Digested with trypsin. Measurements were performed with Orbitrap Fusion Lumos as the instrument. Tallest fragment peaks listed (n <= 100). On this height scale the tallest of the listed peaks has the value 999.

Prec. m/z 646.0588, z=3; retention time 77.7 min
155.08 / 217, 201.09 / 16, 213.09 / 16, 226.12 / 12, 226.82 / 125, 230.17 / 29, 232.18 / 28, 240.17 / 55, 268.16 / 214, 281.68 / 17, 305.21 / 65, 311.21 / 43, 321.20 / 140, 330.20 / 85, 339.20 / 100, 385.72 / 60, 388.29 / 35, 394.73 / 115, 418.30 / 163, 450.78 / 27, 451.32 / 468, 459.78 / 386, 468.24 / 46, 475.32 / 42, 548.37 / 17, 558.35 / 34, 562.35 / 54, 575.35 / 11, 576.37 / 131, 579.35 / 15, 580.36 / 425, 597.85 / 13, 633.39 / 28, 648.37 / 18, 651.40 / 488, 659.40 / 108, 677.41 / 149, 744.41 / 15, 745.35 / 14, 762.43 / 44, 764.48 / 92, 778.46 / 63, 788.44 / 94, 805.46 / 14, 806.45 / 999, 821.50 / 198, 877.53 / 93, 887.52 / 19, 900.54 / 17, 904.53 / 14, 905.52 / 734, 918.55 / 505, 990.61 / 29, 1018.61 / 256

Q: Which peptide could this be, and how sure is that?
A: [+304.2071]-IGTTEVIPGLAEK[+304.2071]
ID confidence: 0.99

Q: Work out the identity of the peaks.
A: PG internal (155.08) | AE internal (201.09) | IPG internal (268.16) | y2-H2O^2+ (281.68) | tag ion (305.21) | PGLA internal (339.20) | b1 (418.30) | y6-H2O^2+ (450.78) | y1 (451.32) | y6^2+ (459.78) | PGLAE internal (468.24) | b2 (475.32) | a3 (548.37) | b3-H2O (558.35) | y2-H2O (562.35) | b3 (576.37) | y2 (580.36) | y3-H2O (633.39) | y3 (651.40) | b4-H2O (659.40) | b4 (677.41) | y4 (764.48) | a5 (778.46) | b5-H2O (788.44) | b5 (806.45) | y5 (821.50) | a6 (877.53) | b6-H2O (887.52) | y6-H2O (900.54) | b6 (905.52) | y6 (918.55) | a7 (990.61) | b7 (1018.61)

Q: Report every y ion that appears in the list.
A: y1, y2, y3, y4, y5 and y6.

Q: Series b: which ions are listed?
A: b1, b2, b3, b4, b5, b6 and b7.

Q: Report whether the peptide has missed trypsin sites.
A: None.

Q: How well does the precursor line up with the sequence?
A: Error in ppm: +0.4 (calculated m/z 646.0585).